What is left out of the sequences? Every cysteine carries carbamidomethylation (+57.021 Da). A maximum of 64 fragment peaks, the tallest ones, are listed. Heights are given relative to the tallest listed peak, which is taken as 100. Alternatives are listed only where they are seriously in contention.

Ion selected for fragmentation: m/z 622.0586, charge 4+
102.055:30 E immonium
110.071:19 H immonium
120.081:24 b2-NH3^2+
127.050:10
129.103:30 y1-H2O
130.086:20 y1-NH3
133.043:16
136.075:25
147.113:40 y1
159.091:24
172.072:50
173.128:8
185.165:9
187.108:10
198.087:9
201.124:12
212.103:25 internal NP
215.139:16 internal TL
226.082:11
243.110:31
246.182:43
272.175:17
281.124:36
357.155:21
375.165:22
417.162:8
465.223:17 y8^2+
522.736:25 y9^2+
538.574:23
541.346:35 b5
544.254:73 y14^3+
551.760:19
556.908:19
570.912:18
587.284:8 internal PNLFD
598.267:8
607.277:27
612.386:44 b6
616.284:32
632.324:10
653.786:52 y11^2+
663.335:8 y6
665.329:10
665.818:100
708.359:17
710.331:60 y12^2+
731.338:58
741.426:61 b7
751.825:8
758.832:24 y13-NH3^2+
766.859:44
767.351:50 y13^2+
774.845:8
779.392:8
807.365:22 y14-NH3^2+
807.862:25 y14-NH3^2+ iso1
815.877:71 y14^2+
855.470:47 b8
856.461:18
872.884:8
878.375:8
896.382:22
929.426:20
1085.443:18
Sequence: VRATLAENPNLFDDHEEGRSSK
Conf.: very high, 99%
Alternatives: none
Modifications: none; Elemental formula: C104H165N33O38; Precursor error: +2.4 ppm; Explained intensity: 49%; Backbone bonds with an ion: 11 of 21; Source protein: Proline-rich protein 15-like protein (PRR15L, Q9BU68); Position in protein: 82-103; Precursor neutral mass: 2484.205 Da; Order taken from the database: V1-L5, F12-D13, H15-E16, E17-S21

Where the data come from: The sample was obtained from Homo sapiens. Experimental condition: material: colorectal tissue, microdissected cells (FFPE); clinical group: cancer. Enzyme: trypsin. Fragmentation by HCD.